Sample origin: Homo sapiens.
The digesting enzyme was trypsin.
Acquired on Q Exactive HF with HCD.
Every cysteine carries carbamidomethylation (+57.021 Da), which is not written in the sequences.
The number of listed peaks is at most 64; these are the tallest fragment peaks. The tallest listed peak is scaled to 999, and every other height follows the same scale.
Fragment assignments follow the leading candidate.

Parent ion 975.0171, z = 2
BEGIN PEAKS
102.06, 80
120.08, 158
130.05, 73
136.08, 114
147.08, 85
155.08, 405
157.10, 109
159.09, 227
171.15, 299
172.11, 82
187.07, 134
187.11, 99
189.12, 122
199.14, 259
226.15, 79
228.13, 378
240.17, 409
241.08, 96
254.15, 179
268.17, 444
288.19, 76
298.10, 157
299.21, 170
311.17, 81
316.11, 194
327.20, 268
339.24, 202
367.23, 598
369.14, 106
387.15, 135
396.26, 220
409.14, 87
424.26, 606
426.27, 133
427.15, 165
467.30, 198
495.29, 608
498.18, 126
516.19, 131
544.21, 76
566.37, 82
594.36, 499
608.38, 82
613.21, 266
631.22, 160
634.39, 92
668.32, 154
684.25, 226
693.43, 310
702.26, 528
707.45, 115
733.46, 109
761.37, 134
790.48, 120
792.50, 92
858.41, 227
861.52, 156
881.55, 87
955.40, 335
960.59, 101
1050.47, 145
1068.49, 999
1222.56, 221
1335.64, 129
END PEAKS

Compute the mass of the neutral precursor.
1948.020 Da, i.e. (m/z − 1.00728) × 2.

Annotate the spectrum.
{"y2": 189.12, "y3": 288.19, "y10": 881.55, "b2": 187.07, "b3": 316.11, "b5": 516.19, "b6": 631.22, "b7": 702.26, "b10": 955.40, "b11": 1068.49, "b13": 1222.56, "b14": 1335.64, "b3-H2O": 298.10, "b4-H2O": 427.15, "b5-H2O": 498.18, "b6-H2O": 613.21, "b7-H2O": 684.25, "b11-H2O": 1050.47, "a1": 102.06, "int. VGA": 228.13, "int. PGV": 254.15, "int. IPG": 268.17, "int. GIVG": 327.20, "int. PGVI": 367.23, "int. GEEA": 387.15, "int. PGIVG": 424.26, "int. PGIVGA": 495.29}

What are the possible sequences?
EGEEADAPGVIPGIVGAVVVA
Confidence: firm

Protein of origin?
CD99 antigen (CD99, P14209), residues 117 to 137.

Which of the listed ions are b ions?
b2, b3, b5, b6, b7, b10, b11, b13 and b14.

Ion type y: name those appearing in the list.
y2, y3 and y10.